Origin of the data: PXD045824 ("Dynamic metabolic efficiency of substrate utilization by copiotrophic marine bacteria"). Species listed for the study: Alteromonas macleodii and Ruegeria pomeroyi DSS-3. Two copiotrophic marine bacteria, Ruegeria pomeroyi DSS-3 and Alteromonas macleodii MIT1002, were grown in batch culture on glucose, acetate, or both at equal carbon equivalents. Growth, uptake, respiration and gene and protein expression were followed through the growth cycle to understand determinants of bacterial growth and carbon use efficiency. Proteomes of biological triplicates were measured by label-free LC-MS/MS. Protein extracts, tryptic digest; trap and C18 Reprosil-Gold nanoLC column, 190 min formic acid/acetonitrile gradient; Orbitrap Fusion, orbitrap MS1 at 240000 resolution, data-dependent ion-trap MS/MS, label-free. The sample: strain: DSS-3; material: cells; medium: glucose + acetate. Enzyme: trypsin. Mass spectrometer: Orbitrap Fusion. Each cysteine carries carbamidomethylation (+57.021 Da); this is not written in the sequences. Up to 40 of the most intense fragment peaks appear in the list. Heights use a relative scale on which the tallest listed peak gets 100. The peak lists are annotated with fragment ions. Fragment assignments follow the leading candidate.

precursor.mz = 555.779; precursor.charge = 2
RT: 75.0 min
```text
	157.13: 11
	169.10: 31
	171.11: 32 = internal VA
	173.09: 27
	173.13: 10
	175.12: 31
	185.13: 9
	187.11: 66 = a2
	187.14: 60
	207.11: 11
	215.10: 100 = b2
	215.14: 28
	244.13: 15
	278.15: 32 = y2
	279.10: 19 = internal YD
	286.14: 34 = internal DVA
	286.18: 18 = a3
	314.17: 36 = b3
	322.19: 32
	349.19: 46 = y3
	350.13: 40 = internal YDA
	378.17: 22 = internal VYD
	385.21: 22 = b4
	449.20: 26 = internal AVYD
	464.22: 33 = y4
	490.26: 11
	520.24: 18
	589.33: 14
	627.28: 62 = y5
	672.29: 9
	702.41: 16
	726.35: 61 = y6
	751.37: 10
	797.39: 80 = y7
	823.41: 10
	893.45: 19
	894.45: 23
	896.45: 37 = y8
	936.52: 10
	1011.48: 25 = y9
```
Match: VDVAVYDAMK (prob. 99%)
Mods: none; Formula: C49H79N11O16S; Bond coverage: 8 of 9; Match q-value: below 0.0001; Taxon: Ruegeria pomeroyi
Further peaks fit a co-eluting peptide: TAAYLVSIDR (2+), giving 173.09 b2; 175.12 y1; 244.13 b3; 490.26 y4; 589.33 y5; 702.41 y6; 936.52 y8